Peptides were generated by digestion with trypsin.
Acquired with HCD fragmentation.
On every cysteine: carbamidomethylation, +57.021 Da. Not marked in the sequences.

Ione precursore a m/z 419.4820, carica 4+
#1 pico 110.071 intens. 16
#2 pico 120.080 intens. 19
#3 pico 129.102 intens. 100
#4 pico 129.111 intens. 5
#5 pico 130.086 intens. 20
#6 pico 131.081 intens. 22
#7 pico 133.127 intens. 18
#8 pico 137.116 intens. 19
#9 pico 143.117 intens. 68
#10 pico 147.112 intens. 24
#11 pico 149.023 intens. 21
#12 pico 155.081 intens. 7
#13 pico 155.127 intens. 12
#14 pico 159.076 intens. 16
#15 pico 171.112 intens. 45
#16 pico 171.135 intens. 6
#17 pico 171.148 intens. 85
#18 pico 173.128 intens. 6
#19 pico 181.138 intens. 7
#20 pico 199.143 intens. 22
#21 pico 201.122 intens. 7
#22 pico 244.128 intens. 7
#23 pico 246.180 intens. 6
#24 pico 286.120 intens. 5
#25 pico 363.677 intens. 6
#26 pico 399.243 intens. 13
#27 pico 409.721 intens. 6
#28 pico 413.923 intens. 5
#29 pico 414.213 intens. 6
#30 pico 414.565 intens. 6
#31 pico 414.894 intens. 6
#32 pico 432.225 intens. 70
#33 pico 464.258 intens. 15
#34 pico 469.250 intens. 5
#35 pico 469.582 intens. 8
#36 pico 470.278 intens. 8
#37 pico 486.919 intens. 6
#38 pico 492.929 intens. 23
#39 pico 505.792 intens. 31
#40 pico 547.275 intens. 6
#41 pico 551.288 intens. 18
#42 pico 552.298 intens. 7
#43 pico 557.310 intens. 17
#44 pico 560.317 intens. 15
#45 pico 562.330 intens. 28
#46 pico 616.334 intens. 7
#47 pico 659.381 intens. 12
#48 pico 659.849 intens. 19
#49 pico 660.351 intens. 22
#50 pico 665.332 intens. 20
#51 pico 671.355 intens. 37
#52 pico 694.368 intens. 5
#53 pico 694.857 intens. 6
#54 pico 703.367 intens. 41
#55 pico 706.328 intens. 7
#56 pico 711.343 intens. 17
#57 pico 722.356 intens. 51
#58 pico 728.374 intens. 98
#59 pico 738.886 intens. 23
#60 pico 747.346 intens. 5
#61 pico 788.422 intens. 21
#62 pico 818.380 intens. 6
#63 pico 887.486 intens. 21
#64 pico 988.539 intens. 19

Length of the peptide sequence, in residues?
Residues: 16.

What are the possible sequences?
VVASSDKTVEVKPGMK
Chance of being right: 99%

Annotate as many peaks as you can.
y1-18	129.102
y1-17	130.086
y1	147.112
a2	171.148
b2	199.143
internal-PGM	286.120
y4-18	414.213
y4	432.225
y13^3+	469.250
y13^3+ 13C	469.582
y14^3+	492.929
y5	560.317
y11^2+	616.334
y6	659.381
y12^2+	659.849
y12^2+ 13C	660.351
y13-18^2+	694.368
y13-17^2+	694.857
y13^2+	703.367
y14^2+	738.886
b8	788.422
b9	887.486
y9	988.539

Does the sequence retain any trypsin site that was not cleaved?
missed=1; after K7.

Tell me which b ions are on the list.
b2, b8 and b9.

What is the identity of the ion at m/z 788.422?
The peak at m/z 788.422 is b8: the first 8 residues (VVASSDKT), charge 1+.

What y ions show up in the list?
y1, y4, y5, y6, y9, y11, y12, y13 and y14.